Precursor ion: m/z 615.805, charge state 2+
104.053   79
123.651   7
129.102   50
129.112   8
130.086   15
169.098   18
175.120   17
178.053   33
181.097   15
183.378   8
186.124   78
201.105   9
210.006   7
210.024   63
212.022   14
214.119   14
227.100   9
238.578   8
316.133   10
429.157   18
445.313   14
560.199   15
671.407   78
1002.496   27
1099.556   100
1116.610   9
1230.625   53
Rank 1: MPSEDPELGKK 99%
Calculated mass: 1229.5962 Da; Share of listed intensity explained: 65%; Cleavages seen: 5 of 10; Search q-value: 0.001; Precursor neutral mass: 1229.595 Da; Residues whose order the peaks leave open: E4-D5, P6-E7, L8-K11
Peak labels:
y10 1099.556
imm(M) 104.053
GK internal 186.124
y6 671.407
y1-H2O 129.102
y9 1002.496
PSED internal 429.157
y1-NH3 130.086
b5 560.199
y4 445.313
b3 316.133
PE internal 227.100
a2 201.105

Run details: The peptides come from proteins digested with trypsin. The experiment used Orbitrap Fusion as its mass spectrometer. Processing: isotope clusters collapsed and converted to charge 1; other peaks left as measured.